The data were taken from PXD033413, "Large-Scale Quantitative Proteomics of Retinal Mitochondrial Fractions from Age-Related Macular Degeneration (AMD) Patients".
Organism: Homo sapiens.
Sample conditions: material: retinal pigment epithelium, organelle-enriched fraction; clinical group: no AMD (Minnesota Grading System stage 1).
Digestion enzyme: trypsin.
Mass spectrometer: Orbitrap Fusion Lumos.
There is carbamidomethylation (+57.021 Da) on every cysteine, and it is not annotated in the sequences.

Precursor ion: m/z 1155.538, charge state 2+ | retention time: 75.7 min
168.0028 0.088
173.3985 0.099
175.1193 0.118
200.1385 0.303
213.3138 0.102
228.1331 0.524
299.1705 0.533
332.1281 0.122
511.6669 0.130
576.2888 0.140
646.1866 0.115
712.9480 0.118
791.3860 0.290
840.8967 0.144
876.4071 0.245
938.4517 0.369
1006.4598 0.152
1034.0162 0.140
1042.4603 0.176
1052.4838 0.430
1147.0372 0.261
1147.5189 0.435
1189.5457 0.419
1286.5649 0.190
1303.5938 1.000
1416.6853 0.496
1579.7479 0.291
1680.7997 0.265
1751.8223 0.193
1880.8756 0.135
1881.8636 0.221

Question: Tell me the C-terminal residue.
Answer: Arginine, written R.

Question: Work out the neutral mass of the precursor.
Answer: It is 2309.061 Da, since (m/z − 1.00728) × 2 gives that value.

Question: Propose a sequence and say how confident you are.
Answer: {"NLAMEATYINHNFSQQCLR": 0.99}

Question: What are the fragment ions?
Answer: {"y_1 +R": 175.12, "y_4 +QCL": 576.29, "y_6 +SQ": 791.39, "y_7 +F": 938.45, "y_8 +N": 1052.48, "y_9 +H": 1189.55, "y_10 +N": 1303.59, "y_11 +I": 1416.69, "y_12 +Y": 1579.75, "y_13 +T": 1680.80, "y_13^2+": 840.90, "y_14 +A": 1751.82, "y_14^2+": 876.41, "y_15 +E": 1880.88, "y_16^2+ +M": 1006.46, "b_2 +NL": 228.13, "b_3 +A": 299.17, "y_10-NH3": 1286.56, "a_2": 200.14, "prec-NH3^2+": 1147.04, "internal-AME": 332.13, "y_15 iso1": 1881.86}

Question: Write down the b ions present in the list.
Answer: b2 and b3.

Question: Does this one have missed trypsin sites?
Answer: None present.